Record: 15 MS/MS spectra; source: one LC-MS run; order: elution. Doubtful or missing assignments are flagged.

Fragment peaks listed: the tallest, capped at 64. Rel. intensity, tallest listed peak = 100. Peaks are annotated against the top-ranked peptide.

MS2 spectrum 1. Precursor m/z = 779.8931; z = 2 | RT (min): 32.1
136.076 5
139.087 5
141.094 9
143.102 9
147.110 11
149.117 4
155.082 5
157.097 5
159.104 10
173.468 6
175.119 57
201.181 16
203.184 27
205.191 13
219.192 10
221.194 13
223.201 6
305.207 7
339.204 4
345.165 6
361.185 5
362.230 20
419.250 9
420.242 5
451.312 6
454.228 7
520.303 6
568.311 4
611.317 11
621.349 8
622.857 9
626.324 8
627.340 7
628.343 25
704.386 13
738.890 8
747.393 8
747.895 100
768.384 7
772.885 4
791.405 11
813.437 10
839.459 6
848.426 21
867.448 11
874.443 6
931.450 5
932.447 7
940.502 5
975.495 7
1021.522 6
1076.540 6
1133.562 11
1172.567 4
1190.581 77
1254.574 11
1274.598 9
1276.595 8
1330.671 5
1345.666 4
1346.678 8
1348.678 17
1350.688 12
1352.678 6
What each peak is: 175.119 is y1 +R; 361.185 is y3 +AD; 628.343 is y6 +PGI; 791.405 is y7 +Y; 362.230 is b1 +[iTRAQ8plex]-G; 419.250 is b2 +G; 520.303 is b3 +T; 621.349 is b4 +T; 768.384 is b5 +M[Oxidation]; 931.450 is b6 +Y; 611.317 is y6-NH3; 874.443 is y8-CH4SO; 975.495 is y9-CH4SO; 1076.540 is y10-CH4SO; 1133.562 is y11-CH4SO; 704.386 is b5-CH4SO; 867.448 is b6-CH4SO; 1021.522 is b8-CH4SO; 747.895 is precursor-CH4SO^2+; 339.204 is internal PGIA; 454.228 is internal PGIAD; 136.076 is immonium Y
Putative peptide: [iTRAQ8plex]-GGTTM[Oxidation]YPGIADR
Confidence in the match: 0.99
Precursor error: -3.0 ppm | Bond coverage: 8 of 11 | Termini: one end was not made by the enzyme

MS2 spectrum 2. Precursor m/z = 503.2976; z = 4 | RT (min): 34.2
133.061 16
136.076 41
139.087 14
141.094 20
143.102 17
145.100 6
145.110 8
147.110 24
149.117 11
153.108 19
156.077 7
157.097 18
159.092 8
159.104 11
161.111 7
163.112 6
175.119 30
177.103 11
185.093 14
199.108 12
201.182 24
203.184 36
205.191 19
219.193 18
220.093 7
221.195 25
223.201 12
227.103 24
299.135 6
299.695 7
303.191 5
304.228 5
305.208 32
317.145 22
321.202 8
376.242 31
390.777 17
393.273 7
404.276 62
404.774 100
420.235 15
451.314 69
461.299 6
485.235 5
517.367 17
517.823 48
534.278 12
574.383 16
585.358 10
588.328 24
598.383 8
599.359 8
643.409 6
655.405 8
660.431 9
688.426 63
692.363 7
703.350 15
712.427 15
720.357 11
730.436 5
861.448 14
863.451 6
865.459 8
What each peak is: 451.314 is y1 +K[iTRAQ8plex]; 598.383 is y2 +F; 299.695 is y2^2+; 655.405 is y3 +G; 712.427 is y4 +G; 376.242 is b1 +[iTRAQ8plex]-A; 404.774 is b2^2+ +K[iTRAQ8plex]; 517.823 is b4^2+ +PE; 599.359 is b5^2+ +Y; 136.076 is immonium Y
Putative peptide: [iTRAQ8plex]-AK[iTRAQ8plex]PEYTGGFK[iTRAQ8plex]
Confidence in the match: 0.99
Precursor error: -5.0 ppm | Bond coverage: 8 of 9 | Termini: one end was not made by the enzyme

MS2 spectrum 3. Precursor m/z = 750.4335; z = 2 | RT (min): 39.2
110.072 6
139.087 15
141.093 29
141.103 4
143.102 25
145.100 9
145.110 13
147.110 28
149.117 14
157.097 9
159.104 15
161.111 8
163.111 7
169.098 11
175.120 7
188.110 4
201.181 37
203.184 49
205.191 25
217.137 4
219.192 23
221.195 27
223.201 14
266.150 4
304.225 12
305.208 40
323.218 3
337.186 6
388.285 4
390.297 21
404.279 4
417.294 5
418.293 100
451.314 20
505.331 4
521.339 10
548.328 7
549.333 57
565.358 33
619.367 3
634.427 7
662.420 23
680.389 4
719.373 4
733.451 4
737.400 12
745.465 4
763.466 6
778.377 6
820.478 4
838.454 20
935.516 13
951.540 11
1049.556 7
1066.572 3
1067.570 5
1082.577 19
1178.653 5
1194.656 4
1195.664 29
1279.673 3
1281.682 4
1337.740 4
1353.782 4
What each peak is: 451.314 is y1 +K[iTRAQ8plex]; 565.358 is y2 +N; 680.389 is y3 +D; 737.400 is y4 +G; 838.454 is y5 +T; 951.540 is y6 +I; 1082.577 is y7 +M; 418.293 is b1 +[iTRAQ8plex]-I; 549.333 is b2 +M; 662.420 is b3 +I; 763.466 is b4 +T; 820.478 is b5 +G; 935.516 is b6 +D; 1049.556 is b7 +N; 548.328 is y2-NH3; 745.465 is b4-H2O; 390.297 is a1; 521.339 is a2; 634.427 is a3
Putative peptide: [iTRAQ8plex]-IMITGDNK[iTRAQ8plex]
Confidence in the match: 0.99
Precursor error: -7.6 ppm | Bond coverage: 7 of 7 | Termini: one end was not made by the enzyme

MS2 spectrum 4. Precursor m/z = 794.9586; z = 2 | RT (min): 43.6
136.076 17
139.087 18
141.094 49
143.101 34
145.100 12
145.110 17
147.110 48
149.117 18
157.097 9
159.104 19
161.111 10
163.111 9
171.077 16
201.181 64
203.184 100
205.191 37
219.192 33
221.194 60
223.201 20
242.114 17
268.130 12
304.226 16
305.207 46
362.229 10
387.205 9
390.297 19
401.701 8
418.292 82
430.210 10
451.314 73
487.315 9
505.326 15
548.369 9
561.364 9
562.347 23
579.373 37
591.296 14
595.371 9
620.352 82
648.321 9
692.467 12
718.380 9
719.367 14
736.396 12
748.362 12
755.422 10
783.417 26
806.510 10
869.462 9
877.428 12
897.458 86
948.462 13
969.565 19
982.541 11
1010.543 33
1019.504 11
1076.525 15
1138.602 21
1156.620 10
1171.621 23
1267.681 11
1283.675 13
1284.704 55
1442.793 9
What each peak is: 451.314 is y1 +K[iTRAQ8plex]; 579.373 is y2 +Q; 692.467 is y3 +I; 806.510 is y4 +N; 969.565 is y5 +Y; 1171.621 is y7 +SD; 418.292 is b1 +[iTRAQ8plex]-L; 505.326 is b2 +S; 620.352 is b3 +D; 783.417 is b4 +Y; 897.458 is b5 +N; 1010.543 is b6 +I; 1138.602 is b7 +Q; 561.364 is y2-H2O; 562.347 is y2-NH3; 487.315 is b2-H2O; 390.297 is a1; 755.422 is a4; 869.462 is a5; 982.541 is a6; 136.076 is immonium Y
Putative peptide: [iTRAQ8plex]-LSDYNIQK[iTRAQ8plex]
Confidence in the match: 0.50
Competing matches: [iTRAQ8plex]-LSDYNLQK[iTRAQ8plex] (0.50)
Leucine and isoleucine cannot be told apart here.

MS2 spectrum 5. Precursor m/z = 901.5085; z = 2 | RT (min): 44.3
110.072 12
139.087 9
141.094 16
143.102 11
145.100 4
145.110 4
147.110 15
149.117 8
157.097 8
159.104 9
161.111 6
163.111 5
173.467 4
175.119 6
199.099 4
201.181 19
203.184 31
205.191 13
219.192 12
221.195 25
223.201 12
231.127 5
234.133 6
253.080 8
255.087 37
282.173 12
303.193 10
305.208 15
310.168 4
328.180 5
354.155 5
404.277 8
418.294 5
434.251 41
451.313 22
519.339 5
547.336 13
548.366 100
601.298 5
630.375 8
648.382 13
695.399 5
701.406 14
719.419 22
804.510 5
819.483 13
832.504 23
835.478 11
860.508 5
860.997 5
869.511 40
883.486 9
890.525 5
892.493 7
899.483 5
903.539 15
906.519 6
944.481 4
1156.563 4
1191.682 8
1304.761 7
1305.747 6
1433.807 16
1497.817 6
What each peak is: 451.313 is y1 +K[iTRAQ8plex]; 899.483 is y5; 434.251 is b1 +[iTRAQ8plex]-E; 547.336 is b2 +I; 648.382 is b3 +T; 719.419 is b4 +A; 832.504 is b5 +L; 903.539 is b6 +A; 835.478 is y5-CH4SO; 906.519 is y6-CH4SO; 1191.682 is y9-CH4SO; 1304.761 is y10-CH4SO; 630.375 is b3-H2O; 701.406 is b4-H2O; 519.339 is a2; 804.510 is a5; 869.511 is precursor-CH4SO^2+; 305.208 is intact tag
Putative peptide: [iTRAQ8plex]-EITALAP[Oxidation]STM[Oxidation]K[iTRAQ8plex]
Confidence in the match: 0.45
Competing matches: [iTRAQ8plex]-ELTALAP[Oxidation]STM[Oxidation]K[iTRAQ8plex] (0.25)
Leucine and isoleucine cannot be told apart here.

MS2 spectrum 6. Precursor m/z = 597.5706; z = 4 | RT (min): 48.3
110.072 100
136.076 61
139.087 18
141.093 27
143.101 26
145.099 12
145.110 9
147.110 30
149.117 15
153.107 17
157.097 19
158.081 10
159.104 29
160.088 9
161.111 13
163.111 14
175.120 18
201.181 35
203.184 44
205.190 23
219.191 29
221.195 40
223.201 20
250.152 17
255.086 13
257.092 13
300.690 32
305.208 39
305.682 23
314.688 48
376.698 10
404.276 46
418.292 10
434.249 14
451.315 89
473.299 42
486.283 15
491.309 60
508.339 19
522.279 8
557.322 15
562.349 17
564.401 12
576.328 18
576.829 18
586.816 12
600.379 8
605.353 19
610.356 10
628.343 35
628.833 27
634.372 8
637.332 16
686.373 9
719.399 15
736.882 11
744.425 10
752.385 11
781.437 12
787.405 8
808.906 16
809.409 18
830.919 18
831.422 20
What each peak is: 451.315 is y1 +K[iTRAQ8plex]; 508.339 is y2 +G; 736.882 is y12^2+; 787.405 is y13^2+ +T; 830.919 is y14^2+ +S; 404.276 is b1 +[iTRAQ8plex]-V; 491.309 is b2 +S; 314.688 is b3^2+ +H; 473.299 is b2-H2O; 610.356 is b3-H2O; 305.682 is b3-H2O^2+; 600.379 is a3; 110.072 is immonium H; 831.422 is y14^2+ isotope
Putative peptide: [iTRAQ8plex]-VSHVSTGGGASLELLEGK[iTRAQ8plex] with a calcium ion in place of two protons (+37.947 Da) (unlocalised)
Confidence in the match: 0.40

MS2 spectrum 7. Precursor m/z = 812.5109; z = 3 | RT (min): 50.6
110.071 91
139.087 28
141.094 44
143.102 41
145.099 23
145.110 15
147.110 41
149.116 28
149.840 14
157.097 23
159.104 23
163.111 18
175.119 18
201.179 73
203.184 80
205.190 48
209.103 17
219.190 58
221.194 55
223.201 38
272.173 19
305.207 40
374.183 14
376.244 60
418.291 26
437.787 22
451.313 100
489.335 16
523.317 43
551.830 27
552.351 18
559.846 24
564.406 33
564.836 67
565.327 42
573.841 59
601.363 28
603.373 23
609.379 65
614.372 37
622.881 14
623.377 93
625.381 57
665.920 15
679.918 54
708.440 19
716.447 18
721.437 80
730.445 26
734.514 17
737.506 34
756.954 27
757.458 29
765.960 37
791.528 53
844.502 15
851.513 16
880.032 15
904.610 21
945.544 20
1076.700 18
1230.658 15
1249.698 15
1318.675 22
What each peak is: 451.313 is y1 +K[iTRAQ8plex]; 564.406 is y2 +L; 734.514 is y4 +GI; 791.528 is y5 +G; 904.610 is y6 +L; 1076.700 is y8 +TA; 737.506 is b1 +[iTRAQ8plex]-K[iTRAQ8plex]; 437.787 is b2^2+ +H; 523.317 is b4^2+ +GN; 573.841 is b5^2+ +T; 623.377 is b6^2+ +V; 679.918 is b7^2+ +L; 730.445 is b8^2+ +T; 765.960 is b9^2+ +A; 564.836 is b5-H2O^2+; 565.327 is b5-NH3^2+; 614.372 is b6-H2O^2+; 721.437 is b8-H2O^2+; 756.954 is b9-H2O^2+; 757.458 is b9-NH3^2+; 110.071 is immonium H
Putative peptide: [iTRAQ8plex]-K[iTRAQ8plex]HGNTVLTALGGILK[iTRAQ8plex] via the M+1 peak
Confidence in the match: 0.99
Bond coverage: 12 of 14

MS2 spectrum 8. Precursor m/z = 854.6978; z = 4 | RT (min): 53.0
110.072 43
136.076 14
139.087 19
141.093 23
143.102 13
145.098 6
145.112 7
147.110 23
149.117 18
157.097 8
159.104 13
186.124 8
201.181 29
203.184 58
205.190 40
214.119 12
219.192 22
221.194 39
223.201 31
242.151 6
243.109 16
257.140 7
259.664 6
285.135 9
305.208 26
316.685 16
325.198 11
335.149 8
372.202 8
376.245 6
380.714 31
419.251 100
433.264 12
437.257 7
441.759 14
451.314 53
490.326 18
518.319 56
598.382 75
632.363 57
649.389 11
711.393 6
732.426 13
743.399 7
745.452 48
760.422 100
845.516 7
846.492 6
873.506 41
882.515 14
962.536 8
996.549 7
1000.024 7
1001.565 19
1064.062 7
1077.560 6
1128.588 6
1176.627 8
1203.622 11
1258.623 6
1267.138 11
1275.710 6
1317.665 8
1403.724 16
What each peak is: 451.314 is y1 +K[iTRAQ8plex]; 598.382 is y2 +F; 745.452 is y3 +F; 882.515 is y4 +H; 441.759 is y4^2+; 996.549 is y5 +N; 1000.024 is y10^2+; 419.251 is b1 +[iTRAQ8plex]-N; 518.319 is b2 +V; 632.363 is b3 +N; 760.422 is b4 +Q; 873.506 is b5 +I; 1001.565 is b6 +Q; 1203.622 is b8 +SD; 1317.665 is b9 +N; 1064.062 is b13^2+; 1128.588 is b14^2+ +E; 1267.138 is b16^2+ +YN; 743.399 is b4-NH3; 1258.623 is b16-NH3^2+; 490.326 is a2; 732.426 is a4; 845.516 is a5; 186.124 is internal VN-CO; 214.119 is internal VN; 242.151 is internal QI; 243.109 is internal NQ; 257.140 is internal HF-CO; 285.135 is internal HF; 711.393 is internal YK[iTRAQ8plex]D; 110.072 is immonium H; 136.076 is immonium Y
Putative peptide: [iTRAQ8plex]-NVNQIQSDNVYK[iTRAQ8plex]DEYNHFFK[iTRAQ8plex] via the M+1 peak
Confidence in the match: 0.99
Bond coverage: 16 of 19

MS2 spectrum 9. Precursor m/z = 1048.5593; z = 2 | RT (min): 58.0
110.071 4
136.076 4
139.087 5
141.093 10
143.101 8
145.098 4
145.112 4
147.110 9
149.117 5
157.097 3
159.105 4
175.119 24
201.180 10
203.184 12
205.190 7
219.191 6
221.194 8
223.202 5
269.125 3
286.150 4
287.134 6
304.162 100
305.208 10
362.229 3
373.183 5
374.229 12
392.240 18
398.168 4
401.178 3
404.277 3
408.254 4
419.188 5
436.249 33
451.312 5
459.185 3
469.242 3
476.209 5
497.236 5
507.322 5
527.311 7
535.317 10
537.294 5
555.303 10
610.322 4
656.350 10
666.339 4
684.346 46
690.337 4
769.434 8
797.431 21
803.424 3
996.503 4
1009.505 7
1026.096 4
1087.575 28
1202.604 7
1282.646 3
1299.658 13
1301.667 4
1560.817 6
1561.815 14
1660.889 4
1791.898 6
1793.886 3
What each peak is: none made
Putative peptide: unassigned

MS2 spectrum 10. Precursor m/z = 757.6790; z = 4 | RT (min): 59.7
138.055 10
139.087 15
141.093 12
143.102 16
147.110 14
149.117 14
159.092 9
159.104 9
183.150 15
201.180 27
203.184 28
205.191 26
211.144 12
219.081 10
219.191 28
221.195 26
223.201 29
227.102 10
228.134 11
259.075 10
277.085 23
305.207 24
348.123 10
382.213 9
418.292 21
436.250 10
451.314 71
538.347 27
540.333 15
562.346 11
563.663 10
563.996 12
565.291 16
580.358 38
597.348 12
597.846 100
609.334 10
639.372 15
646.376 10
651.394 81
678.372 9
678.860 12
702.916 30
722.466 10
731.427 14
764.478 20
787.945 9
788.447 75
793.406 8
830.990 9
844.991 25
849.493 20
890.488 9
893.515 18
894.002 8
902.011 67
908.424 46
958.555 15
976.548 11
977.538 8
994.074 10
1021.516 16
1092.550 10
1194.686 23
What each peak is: 451.314 is y1 +K[iTRAQ8plex]; 580.358 is y2 +E; 651.394 is y3 +A; 764.478 is y4 +I; 893.515 is y5 +E; 418.292 is b1 +[iTRAQ8plex]-L; 540.333 is b4^2+ +NK[iTRAQ8plex]D; 1194.686 is b5 +D; 597.846 is b5^2+; 646.376 is b6^2+ +P; 702.916 is b7^2+ +I; 731.427 is b8^2+ +G; 788.447 is b9^2+ +N; 844.991 is b10^2+ +I; 902.011 is b11^2+ +N; 958.555 is b12^2+ +L; 994.074 is b13^2+ +A; 562.346 is y2-H2O; 183.150 is internal PI-CO; 211.144 is internal PI; 219.081 is internal AM[Oxidation]; 228.134 is internal NI; 259.075 is internal M[Oxidation]E-H2O; 277.085 is internal M[Oxidation]E; 348.123 is internal AM[Oxidation]E; 609.334 is internal PIGNIN
Putative peptide: [iTRAQ8plex]-LNK[iTRAQ8plex]DDPIGNINLAM[Oxidation]EIAEK[iTRAQ8plex] via the M+1 peak
Confidence in the match: 0.99
Bond coverage: 16 of 18

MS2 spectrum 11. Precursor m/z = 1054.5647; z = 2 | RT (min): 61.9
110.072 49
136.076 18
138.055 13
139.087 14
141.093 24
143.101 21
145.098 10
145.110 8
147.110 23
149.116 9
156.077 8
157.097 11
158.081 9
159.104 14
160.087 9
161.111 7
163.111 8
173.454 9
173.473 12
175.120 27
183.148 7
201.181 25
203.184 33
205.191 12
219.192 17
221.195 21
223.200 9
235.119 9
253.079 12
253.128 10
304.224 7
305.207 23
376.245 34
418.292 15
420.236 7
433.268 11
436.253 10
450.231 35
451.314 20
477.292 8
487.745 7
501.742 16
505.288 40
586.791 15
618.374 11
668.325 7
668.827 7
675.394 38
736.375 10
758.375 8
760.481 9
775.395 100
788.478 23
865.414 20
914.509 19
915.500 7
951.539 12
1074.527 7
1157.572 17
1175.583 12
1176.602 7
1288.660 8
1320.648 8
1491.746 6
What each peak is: 175.120 is y1 +R; 450.231 is y4 +STS; 775.395 is y7 +PLD; 1157.572 is y11; 1320.648 is y12 +Y; 376.245 is b1 +[iTRAQ8plex]-A; 505.288 is b2 +E; 618.374 is b3 +L; 675.394 is b4 +G; 788.478 is b5 +I; 951.539 is b6 +Y; 758.375 is y7-NH3; 477.292 is a2; 760.481 is a5; 136.076 is immonium Y
Putative peptide: [iTRAQ8plex]-AELGIYPAVDPLDSTSR
Confidence in the match: 0.99
Precursor error: +2.1 ppm | Bond coverage: 9 of 16 | Termini: one end was not made by the enzyme

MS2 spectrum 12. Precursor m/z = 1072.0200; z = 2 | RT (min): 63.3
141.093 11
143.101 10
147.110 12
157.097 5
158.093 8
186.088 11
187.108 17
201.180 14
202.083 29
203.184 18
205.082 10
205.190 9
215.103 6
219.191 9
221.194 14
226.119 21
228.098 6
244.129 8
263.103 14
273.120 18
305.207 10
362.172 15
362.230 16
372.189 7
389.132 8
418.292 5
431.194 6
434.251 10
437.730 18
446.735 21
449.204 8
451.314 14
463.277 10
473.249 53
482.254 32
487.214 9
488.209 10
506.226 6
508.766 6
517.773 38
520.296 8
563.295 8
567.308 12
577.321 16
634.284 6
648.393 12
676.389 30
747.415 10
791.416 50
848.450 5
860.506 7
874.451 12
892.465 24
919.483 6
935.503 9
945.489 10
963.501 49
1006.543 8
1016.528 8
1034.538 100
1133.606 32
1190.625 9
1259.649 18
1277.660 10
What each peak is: 205.082 is y2 +AD; 362.230 is b1 +[iTRAQ8plex]-G; 463.277 is b2 +T; 520.296 is b3 +G; 577.321 is b4 +G; 676.389 is b5 +V; 791.416 is b6 +D; 892.465 is b7 +T; 963.501 is b8 +A; 1034.538 is b9 +A; 1133.606 is b10 +V; 1190.625 is b11 +G; 1277.660 is b12 +S; 389.132 is y4-NH3; 487.214 is y5-H2O; 874.451 is b7-H2O; 945.489 is b8-H2O; 1016.528 is b9-H2O; 1259.649 is b12-H2O; 648.393 is a5; 935.503 is a8; 1006.543 is a9; 157.097 is internal GV; 158.093 is internal NA-CO; 186.088 is internal NA; 187.108 is internal SV; 202.083 is internal SN; 215.103 is internal VD; 226.119 is internal TAA-H2O; 244.129 is internal TAA; 263.103 is internal FD; 273.120 is internal SNA; 372.189 is internal VSNA; 449.204 is internal SVFD
Putative peptide: [iTRAQ8plex]-GTGGVDTAAVGSVFDVSNAD
Confidence in the match: 0.99
Precursor error: -6.0 ppm | Bond coverage: 13 of 19 | Termini: one end was not made by the enzyme

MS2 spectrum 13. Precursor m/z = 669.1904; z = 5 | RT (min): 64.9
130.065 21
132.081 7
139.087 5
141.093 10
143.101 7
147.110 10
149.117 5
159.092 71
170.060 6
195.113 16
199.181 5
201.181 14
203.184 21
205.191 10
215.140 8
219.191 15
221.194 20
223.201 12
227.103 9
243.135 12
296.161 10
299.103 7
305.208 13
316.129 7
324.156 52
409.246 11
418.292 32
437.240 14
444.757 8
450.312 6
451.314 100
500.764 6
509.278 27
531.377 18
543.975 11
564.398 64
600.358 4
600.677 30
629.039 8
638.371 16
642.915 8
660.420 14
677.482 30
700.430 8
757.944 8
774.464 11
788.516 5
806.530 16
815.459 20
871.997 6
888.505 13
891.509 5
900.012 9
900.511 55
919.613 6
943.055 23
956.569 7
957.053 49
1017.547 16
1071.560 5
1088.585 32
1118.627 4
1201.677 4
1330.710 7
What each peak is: 451.314 is y1 +K[iTRAQ8plex]; 564.398 is y2 +L; 677.482 is y3 +L; 806.530 is y4 +E; 642.915 is b3^2+ +[iTRAQ8plex]-K[iTRAQ8plex]K[iTRAQ8plex]D; 700.430 is b4^2+ +D; 757.944 is b5^2+ +D; 815.459 is b6^2+ +D; 543.975 is b6^3+; 871.997 is b7^2+ +L; 900.511 is b8^2+ +G; 600.677 is b8^3+; 957.053 is b9^2+ +I; 638.371 is b9^3+; 1118.627 is b12^2+ +PPE; 788.516 is y4-H2O; 891.509 is b8-H2O^2+; 195.113 is internal PP; 215.140 is internal EI-CO; 227.103 is internal PE; 243.135 is internal EI; 316.129 is internal WE; 324.156 is internal PPE; 159.092 is immonium W
Putative peptide: [iTRAQ8plex]-K[iTRAQ8plex]K[iTRAQ8plex]DDDDLGIPPEIWELLK[iTRAQ8plex] via the M+1 peak
Confidence in the match: 0.99
Bond coverage: 12 of 17

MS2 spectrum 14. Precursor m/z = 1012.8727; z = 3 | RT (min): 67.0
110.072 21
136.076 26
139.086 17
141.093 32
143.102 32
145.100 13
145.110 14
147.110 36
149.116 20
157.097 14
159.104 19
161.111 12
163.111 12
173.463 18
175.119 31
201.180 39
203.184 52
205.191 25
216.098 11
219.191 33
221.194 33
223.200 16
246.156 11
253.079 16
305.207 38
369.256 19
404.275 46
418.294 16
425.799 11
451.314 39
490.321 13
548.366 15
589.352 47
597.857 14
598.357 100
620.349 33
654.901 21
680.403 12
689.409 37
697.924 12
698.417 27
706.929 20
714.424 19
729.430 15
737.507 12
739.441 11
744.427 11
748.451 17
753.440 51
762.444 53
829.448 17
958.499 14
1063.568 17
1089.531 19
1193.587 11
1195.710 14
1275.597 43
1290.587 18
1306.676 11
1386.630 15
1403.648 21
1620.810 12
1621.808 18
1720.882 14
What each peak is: none made
Putative peptide: no reliable match

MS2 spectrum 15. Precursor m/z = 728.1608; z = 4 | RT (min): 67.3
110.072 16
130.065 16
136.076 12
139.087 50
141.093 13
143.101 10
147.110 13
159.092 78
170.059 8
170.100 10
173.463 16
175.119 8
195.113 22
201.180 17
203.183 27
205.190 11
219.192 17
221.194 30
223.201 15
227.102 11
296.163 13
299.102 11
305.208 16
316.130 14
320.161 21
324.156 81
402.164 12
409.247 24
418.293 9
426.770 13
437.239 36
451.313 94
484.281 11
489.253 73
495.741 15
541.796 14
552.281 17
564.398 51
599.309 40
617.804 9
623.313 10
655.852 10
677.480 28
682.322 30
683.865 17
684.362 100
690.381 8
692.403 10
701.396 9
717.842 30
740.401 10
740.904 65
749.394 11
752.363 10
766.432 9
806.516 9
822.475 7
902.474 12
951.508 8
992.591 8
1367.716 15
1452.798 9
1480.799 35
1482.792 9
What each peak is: 451.313 is y1 +K[iTRAQ8plex]; 564.398 is y2 +L; 677.480 is y3 +L; 806.516 is y4 +E; 992.591 is y5 +W; 426.770 is b2^2+ +[iTRAQ8plex]-K[iTRAQ8plex]D; 484.281 is b3^2+ +D; 541.796 is b4^2+ +D; 599.309 is b5^2+ +D; 655.852 is b6^2+ +L; 1367.716 is b7 +G; 684.362 is b7^2+; 1480.799 is b8 +I; 740.904 is b8^2+; 902.474 is b11^2+ +PPE; 1452.798 is a8; 195.113 is internal PP; 227.102 is internal PE; 324.156 is internal PPE; 437.239 is internal IPPE; 623.313 is internal PPEIW; 159.092 is immonium W; 305.208 is intact tag
Putative peptide: [iTRAQ8plex]-K[iTRAQ8plex]DDDDLGIPPEIWELLK[iTRAQ8plex] via the M+1 peak
Confidence in the match: 0.99
Bond coverage: 13 of 16

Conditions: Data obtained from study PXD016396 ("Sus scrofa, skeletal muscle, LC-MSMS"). Organism of origin: Sus scrofa domesticus. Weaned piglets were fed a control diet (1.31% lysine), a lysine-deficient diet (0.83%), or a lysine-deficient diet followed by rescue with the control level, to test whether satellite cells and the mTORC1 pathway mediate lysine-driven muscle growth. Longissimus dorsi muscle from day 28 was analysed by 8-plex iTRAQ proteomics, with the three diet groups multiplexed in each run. Sample details: run type: fraction series; strain: Duroc x Landrace x Large White crossbred; material: longissimus dorsi skeletal muscle; multiplexed diets: control (1.31% lysine), lysine deficiency (0.83% lysine), lysine rescue, pooled reference; fraction: 14. enzyme=trypsin. Spectra were recorded on Orbitrap Fusion using HCD fragmentation.